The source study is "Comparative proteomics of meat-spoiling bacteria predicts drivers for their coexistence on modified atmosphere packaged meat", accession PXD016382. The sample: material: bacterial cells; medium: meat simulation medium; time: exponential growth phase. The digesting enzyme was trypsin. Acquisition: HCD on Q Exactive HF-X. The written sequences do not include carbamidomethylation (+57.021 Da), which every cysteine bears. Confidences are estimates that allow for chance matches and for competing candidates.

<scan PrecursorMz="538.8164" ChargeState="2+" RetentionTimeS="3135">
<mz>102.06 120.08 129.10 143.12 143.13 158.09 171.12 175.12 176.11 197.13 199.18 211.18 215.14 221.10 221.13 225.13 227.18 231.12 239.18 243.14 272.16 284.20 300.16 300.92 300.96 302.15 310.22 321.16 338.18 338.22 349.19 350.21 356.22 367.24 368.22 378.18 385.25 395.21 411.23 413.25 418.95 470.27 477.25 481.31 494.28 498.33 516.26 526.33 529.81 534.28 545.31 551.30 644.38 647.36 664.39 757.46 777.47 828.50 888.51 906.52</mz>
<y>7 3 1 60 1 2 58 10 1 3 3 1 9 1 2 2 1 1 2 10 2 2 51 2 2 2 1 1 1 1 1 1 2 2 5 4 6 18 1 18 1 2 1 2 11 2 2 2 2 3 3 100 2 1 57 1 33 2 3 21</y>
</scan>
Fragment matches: 102.06 (immonium E); 143.12 (a2); 158.09 (y1-NH3); 171.12 (b2); 175.12 (y1); 199.18 (LI-CO internal); 215.14 (LE-CO internal); 221.10 (GY internal); 225.13 (LE-H2O internal); 227.18 (LI internal); 243.14 (LE internal); 272.16 (a3); 284.20 (LIG internal); 300.16 (b3); 321.16 (y2-NH3); 356.22 (LEL internal); 378.18 (y3-NH3); 385.25 (a4); 395.21 (y3); 413.25 (b4); 477.25 (y4-NH3); 494.28 (y4); 498.33 (a5); 526.33 (b5); 529.81 (precursor-H2O²⁺); 534.28 (y5-NH3); 551.30 (y5); 647.36 (y6-NH3); 664.39 (y6); 777.47 (y7); 888.51 (y8-H2O); 906.52 (y8)
What it could be:
1. GLELIGVGYR (0.99)
Molecular formula: C49H81N13O14
Precursor error: +14.5 ppm
Protein: Large ribosomal subunit protein uL6 (rplF, A0A1D2LJB4)
Residues: 87-96
Measured neutral mass: 1075.618 Da
Stretches of unproven order: G1-L2, G8-Y9